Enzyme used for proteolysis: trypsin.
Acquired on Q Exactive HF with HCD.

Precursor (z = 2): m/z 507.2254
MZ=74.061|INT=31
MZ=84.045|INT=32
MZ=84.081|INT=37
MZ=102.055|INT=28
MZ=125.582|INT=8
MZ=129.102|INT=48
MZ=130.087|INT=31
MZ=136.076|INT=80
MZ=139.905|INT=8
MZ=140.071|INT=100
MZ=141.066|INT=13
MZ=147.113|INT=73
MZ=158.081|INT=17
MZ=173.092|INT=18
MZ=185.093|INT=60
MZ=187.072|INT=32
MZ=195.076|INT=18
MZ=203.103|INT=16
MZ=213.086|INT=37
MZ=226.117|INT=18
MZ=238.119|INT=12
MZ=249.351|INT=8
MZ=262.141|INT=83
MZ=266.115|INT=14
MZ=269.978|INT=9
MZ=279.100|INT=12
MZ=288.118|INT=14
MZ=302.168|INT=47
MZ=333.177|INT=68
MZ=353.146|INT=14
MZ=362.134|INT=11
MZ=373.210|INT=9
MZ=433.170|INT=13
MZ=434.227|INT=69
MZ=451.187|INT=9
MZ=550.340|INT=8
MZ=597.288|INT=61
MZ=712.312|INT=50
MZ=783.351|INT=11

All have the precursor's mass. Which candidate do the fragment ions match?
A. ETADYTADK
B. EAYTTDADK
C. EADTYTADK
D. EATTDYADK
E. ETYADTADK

A; ETADYTADK. Matched fragment ions of the b and y series: 7 for A, 3 for B, 5 for C, 4 for D and 5 for E.

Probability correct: 99%
Interpreted peaks: 262.141 is y2+, 136.076 is immonium Y, 147.113 is y1+, 434.227 is y4+, 333.177 is y3+, 597.288 is y5+, 712.312 is y6+, 129.102 is y1-H2O+, 213.086 is b2-H2O+, 84.081 is immonium K-NH3, 187.072 is internal AD, 84.045 is immonium E-H2O, 130.087 is y1-NH3+, 74.061 is immonium T, 102.055 is a1+, 173.092 is internal TA, 203.103 is a2+, 288.118 is internal TAD, 279.100 is internal DY, 783.351 is y7+